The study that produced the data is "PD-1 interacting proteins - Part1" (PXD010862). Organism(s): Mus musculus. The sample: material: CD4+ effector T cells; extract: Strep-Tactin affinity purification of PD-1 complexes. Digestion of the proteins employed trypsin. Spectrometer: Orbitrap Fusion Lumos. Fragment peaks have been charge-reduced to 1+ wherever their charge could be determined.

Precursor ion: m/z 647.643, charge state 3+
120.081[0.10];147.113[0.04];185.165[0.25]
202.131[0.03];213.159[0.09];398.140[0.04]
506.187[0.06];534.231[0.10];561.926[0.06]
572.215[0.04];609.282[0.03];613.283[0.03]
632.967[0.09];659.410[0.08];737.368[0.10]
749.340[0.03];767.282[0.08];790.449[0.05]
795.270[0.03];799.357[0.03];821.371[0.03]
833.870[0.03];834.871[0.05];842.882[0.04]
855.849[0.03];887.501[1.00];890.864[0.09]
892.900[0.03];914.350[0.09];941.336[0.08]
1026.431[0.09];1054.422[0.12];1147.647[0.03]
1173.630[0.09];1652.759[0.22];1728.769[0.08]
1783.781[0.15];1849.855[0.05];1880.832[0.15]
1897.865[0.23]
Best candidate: VLDFEHFLPMLQTVAK + an iron(III) ion in place of three protons (+52.911 Da) (site open) - tentative, 40%
Precursor neutral mass: 1939.907 Da
Explained peaks: {"120.081": "imm(F)", "147.113": "y1", "185.165": "a2", "213.159": "b2", "659.410": "y6", "790.449": "y7", "887.501": "y8", "941.336": "b7", "1026.431": "a8", "1054.422": "b8", "1147.647": "y10", "1728.769": "y14"}